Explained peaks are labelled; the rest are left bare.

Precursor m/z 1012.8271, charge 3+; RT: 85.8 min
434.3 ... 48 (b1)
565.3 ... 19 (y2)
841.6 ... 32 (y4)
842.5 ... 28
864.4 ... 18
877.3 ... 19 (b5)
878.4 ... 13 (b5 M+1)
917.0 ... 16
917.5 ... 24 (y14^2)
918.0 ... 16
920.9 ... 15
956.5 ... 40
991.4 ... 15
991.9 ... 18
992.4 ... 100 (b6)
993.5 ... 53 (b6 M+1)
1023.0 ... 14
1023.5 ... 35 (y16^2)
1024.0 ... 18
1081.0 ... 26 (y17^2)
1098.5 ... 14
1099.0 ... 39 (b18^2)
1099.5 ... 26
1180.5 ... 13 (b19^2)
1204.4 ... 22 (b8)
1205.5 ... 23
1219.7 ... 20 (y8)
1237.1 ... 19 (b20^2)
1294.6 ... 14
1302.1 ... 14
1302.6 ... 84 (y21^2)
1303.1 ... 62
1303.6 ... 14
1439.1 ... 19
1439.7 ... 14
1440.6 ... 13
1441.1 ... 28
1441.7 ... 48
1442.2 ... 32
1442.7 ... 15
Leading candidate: [TMTpro]-EPAC[Carbamidomethyl]DDPDTEQAALAAVDYINK[TMTpro] and a sodium ion in place of a proton (+21.982 Da), position not fixed by the fragments
Conf.: 40%
Other contenders: none of these (confidence 60%)
Precursor neutral mass: 3035.459 Da

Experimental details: Organism: Homo sapiens. Conditions of this sample: material: cultured cells; mixed conditions: mesothelioma patient-derived cell lines 7T, 8T, 13T and healthy primary control cells. For digestion, trypsin was used. Fragment spectra were generated by CID and measured on Orbitrap Fusion Lumos. MS2 resolution: low (0.5 m/z tolerance).